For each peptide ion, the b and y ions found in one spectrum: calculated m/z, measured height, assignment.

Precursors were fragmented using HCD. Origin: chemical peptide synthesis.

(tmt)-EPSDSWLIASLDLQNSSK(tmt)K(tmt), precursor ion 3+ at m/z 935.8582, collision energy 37
* x=359.2128 y=1000 b1
* x=367.2704 y=40 y2(2+)
* x=376.2757 y=340 y1
* x=410.7865 y=40 y3(2+)
* x=454.3025 y=110 y4(2+)
* x=456.2656 y=40 b2
* x=511.3239 y=180 y5(2+)
* x=543.2976 y=50 b3
* x=575.3532 y=170 y6(2+)
* x=631.8953 y=640 y7(2+)
* x=658.3245 y=760 b4
* x=689.4088 y=120 y8(2+)
* x=745.3566 y=430 b5
* x=745.9507 y=80 y9(2+)
* x=789.4668 y=150 y10(2+)
* x=820.5657 y=170 y3
* x=824.9854 y=200 y11(2+)
* x=881.5273 y=130 y12(2+)
* x=907.5977 y=200 y4
* x=931.4359 y=530 b6
* x=938.0694 y=70 y13(2+)
* x=1021.6406 y=250 y5
* x=1044.5199 y=440 b7
* x=1074.6251 y=80 y15(2+)
* x=1149.6992 y=160 y6
* x=1157.6040 y=190 b8
* x=1224.1809 y=130 y18(2+)
* x=1228.6411 y=90 b9
* x=1262.7832 y=100 y7
* x=1315.6731 y=40 b10
* x=1377.8102 y=110 y8
* x=1490.8943 y=50 y9
* x=1543.7842 y=60 b12
* x=1577.9263 y=60 y10
* x=1648.9634 y=50 y11

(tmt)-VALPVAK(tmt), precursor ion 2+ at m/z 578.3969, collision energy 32
* x=322.2206 y=30 y4(2+)
* x=329.2386 y=320 b1
* x=376.2757 y=140 y1
* x=400.2757 y=470 b2
* x=447.3128 y=110 y2
* x=513.3598 y=760 b3
* x=546.3813 y=20 y3
* x=643.4340 y=1000 y4
* x=709.4810 y=50 b5
* x=756.5181 y=130 y5
* x=780.5181 y=50 b6
* x=827.5552 y=250 y6

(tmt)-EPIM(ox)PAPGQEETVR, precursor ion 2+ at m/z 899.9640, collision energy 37
* x=175.1190 y=230 y1
* x=274.1874 y=40 y2
* x=359.2128 y=1000 b1
* x=375.2350 y=120 y3
* x=456.2656 y=180 b2
* x=458.2302 y=70 y8(2+)
* x=504.2776 y=110 y4
* x=542.2751 y=20 y10(2+)
* x=569.3496 y=270 b3
* x=633.3203 y=40 y5
* x=716.3850 y=100 b4
* x=761.3788 y=20 y6
* x=818.4003 y=40 y7
* x=884.4749 y=60 b6
* x=915.4531 y=330 y8
* x=986.4902 y=60 y9
* x=1083.5430 y=620 y10
* x=1230.5784 y=20 y11
* x=1440.7151 y=40 y13

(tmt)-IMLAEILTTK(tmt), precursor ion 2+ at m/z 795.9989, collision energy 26
* x=343.2543 y=1000 b1
* x=376.2757 y=560 y1
* x=474.2948 y=590 b2
* x=477.3234 y=500 y2
* x=578.3711 y=900 y3
* x=587.3788 y=770 b3
* x=658.4160 y=550 b4
* x=691.4551 y=830 y4
* x=787.4586 y=940 b5
* x=804.5392 y=590 y5
* x=900.5426 y=820 b6
* x=933.5818 y=580 y6
* x=1004.6190 y=850 y7
* x=1013.6266 y=680 b7
* x=1114.6743 y=300 b8
* x=1117.7030 y=470 y8
* x=1248.7435 y=900 y9

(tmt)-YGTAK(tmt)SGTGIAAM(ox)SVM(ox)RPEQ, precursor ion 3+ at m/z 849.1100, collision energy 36
* x=147.0764 y=130 y1
* x=276.1190 y=43 y2
* x=373.1718 y=609 y3
* x=393.2336 y=435 b1
* x=450.2550 y=174 b2
* x=490.3025 y=304 b5(2+)
* x=529.2729 y=217 y4
* x=533.8185 y=217 b6(2+)
* x=551.3027 y=217 b3
* x=562.3292 y=174 b7(2+)
* x=612.8531 y=348 b8(2+)
* x=622.3398 y=174 b4
* x=641.3638 y=913 b9(2+)
* x=697.9058 y=957 b10(2+)
* x=733.4244 y=1000 b11(2+)
* x=768.9429 y=826 b12(2+)
* x=775.3767 y=130 y6
* x=842.4606 y=130 b13(2+)
* x=862.4088 y=87 y7
* x=885.9767 y=87 b14(2+)
* x=935.5109 y=43 b15(2+)